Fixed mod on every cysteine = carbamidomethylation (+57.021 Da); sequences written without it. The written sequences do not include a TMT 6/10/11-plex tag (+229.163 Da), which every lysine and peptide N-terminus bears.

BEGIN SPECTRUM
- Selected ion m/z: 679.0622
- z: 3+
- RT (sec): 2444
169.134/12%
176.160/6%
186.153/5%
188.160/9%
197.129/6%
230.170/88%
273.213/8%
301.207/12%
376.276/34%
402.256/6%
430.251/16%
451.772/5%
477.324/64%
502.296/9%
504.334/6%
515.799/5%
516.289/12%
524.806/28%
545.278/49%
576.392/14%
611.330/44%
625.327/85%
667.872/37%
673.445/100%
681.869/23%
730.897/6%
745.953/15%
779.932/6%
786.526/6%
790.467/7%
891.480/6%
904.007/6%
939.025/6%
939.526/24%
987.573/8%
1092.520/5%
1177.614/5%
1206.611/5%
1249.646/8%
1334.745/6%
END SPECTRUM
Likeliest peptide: AEDKEW(diox)IPVTK (strong)
Molecular formula: C84[13C]12H154N17[15N]3O27
Error: +2.1 ppm
Explained intensity: 72%
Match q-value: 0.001
From protein: Small ribosomal subunit protein uS5 (Rps2, P25444)
Protein positions: 55-65
Species: Mus musculus
Matched peaks: 673.45 = y4 | 230.17 = intact tag | 625.33 = b6++ | 477.32 = y2 | 545.28 = b3 | 376.28 = y1 | 681.87 = b7++ | 430.25 = b2 | 745.95 = y8++ | 576.39 = y3 | 516.29 = b5++ | 301.21 = b1 | 169.13 = int PV-CO | 987.57 = y6-NH3 | 1249.65 = b6 | 273.21 = a1 | 197.13 = int PV | 786.53 = y5 | 779.93 = b9++ | 402.26 = a2 | 451.77 = b4++

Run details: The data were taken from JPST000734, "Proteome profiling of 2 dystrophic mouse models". Sample species: Mus musculus. Sample details: strain: C57BL/6 background; material: tibialis anterior muscle; health: mixed: healthy and Duchenne muscular dystrophy models; time: 16 weeks of age; multiplexed genotypes: wild type, mdx, mdx52 (3 mice each); fraction: IEF fraction 63. Digestion was done with trypsin. Instrument and fragmentation method: Q Exactive, HCD.